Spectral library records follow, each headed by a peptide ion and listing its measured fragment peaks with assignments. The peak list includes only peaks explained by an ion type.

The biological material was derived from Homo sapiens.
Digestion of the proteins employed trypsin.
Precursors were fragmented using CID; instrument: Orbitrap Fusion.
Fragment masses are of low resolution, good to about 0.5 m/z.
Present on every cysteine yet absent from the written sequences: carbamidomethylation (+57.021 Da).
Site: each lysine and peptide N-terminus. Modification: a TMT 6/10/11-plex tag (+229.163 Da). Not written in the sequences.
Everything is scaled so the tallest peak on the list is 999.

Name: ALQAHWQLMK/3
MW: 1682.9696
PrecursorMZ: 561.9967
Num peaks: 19
375.71 441 b5 2+
376.32 506 y1
468.96 481 b6 2+
507.33 570 y2
508.41 143 y2 13C
532.92 999 b7 2+
542.36 300 b3
556.31 486 p-H2O 3+
589.55 590 b8 2+
613.35 255 b4
620.50 770 y3
621.50 169 y3 13C
654.94 119 b9 2+
731.50 135 y4-NH3
748.48 477 y4
749.47 158 y4 13C
750.47 535 b5
751.52 157 b5 13C
934.59 150 y5
Confidence in the match: 99%

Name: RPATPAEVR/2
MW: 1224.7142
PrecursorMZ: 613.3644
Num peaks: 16
175.06 46 y1
274.19 830 y2
386.28 423 b1
571.34 43 y5
604.15 322 p-H2O 2+
655.42 35 b4
823.51 59 b6
840.50 676 y8
841.47 332 y8 13C
924.51 61 a7
935.56 71 b7-NH3
936.42 36 b7-NH3 13C
952.56 999 b7
953.52 430 b7 13C
1051.67 118 b8
1052.60 53 b8 13C
Confidence in the match: 95%

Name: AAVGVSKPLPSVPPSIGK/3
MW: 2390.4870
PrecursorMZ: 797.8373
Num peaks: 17
433.39 104 y2
536.45 291 b7 2+
627.65 414 b5
633.31 97 y4
641.68 489 b9 2+
733.64 131 b11 2+
774.01 356 b12-H2O 2+
783.04 999 b12 2+
809.52 105 y6-H2O
827.55 895 y6
828.56 236 y6 13C
883.21 131 y13 2+
961.28 150 y15 2+
1046.27 85 y17 2+
1110.72 225 y9
1320.90 93 y11
1564.99 88 b12
Confidence in the match: 99%

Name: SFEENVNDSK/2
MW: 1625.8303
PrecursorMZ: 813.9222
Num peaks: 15
376.30 164 y1
445.40 78 y2-H2O
463.29 999 y2
464.45 288 y2 13C
593.38 236 b3
594.37 75 b3 13C
692.47 123 y4
722.30 94 b4
836.41 85 b5
905.41 181 y6
906.46 95 y6 13C
935.50 121 b6
1164.51 495 b8
1165.45 313 b8 13C
1310.53 104 y9
Confidence in the match: 99%